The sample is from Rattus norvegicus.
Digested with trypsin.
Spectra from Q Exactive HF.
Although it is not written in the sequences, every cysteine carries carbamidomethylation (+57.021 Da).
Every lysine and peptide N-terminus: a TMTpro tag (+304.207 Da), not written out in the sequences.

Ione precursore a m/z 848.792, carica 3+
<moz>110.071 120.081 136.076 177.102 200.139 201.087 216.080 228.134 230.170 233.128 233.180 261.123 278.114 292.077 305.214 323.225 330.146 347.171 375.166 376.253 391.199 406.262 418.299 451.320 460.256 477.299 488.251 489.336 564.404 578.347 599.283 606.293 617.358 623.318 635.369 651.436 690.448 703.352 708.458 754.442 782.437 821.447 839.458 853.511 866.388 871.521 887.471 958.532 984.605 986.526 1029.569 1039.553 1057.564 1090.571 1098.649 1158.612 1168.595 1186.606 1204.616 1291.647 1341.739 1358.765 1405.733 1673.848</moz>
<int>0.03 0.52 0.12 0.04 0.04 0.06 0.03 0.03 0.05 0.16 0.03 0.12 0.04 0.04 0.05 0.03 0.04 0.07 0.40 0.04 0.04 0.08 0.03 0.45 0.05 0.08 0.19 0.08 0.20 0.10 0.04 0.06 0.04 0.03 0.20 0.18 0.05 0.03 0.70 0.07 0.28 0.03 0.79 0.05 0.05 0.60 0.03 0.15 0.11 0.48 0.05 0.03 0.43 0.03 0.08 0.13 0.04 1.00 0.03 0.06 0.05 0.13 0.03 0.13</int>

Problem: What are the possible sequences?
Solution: TATGFGFAEPYNLYGSLK [0.99]

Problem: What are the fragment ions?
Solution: 120.08 imm F, 136.08 imm Y, 200.14 int NL-CO, 201.09 int AE, 228.13 int NL, 233.13 int PY-CO, 261.12 int PY, 278.11 int YN, 305.21 cleaved tag, 375.17 int PYN, 391.20 int YNL, 406.26 b1, 451.32 y1, 477.30 b2, 488.25 int PYNL, 564.40 y2, 578.35 b3, 617.36 b4-H2O, 635.37 b4, 651.44 y3, 690.45 y4-H2O, 708.46 y4, 754.44 a5, 782.44 b5, 821.45 b6-H2O, 839.46 b6, 853.51 y5-H2O, 871.52 y5, 958.53 a7, 984.61 y6, 986.53 b7, 1029.57 a8, 1039.55 b8-H2O, 1057.56 b8, 1098.65 y7, 1158.61 a9, 1168.60 b9-H2O, 1186.61 b9, 1341.74 y9-NH3, 1358.77 y9, 1673.85 b13

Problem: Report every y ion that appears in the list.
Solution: y1, y2, y3, y4, y5, y6, y7 and y9.